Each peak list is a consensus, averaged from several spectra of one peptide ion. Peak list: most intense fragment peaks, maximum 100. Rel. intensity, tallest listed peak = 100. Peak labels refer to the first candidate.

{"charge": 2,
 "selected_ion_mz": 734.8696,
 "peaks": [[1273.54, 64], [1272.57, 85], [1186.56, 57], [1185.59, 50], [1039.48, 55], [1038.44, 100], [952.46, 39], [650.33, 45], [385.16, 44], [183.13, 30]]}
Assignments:
650.33 y5
1038.44 y9
1185.59 y10
1272.57 y11
1039.48 y9 isotope
1273.54 y11 isotope
Proposed peptide: VPSFSSVDDFLQK
Certainty: 0.90
Modifications: none | Calculated monoisotopic mass: 1467.7246 Da | Bond coverage: 4 of 12 | Order not fixed by the main ion series: V1-P2, S5-D8, D9-K13

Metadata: Sampled organism(s): Zea mays. Fragmentation by HCD. Fragment m/z values are accurate only to about 0.5.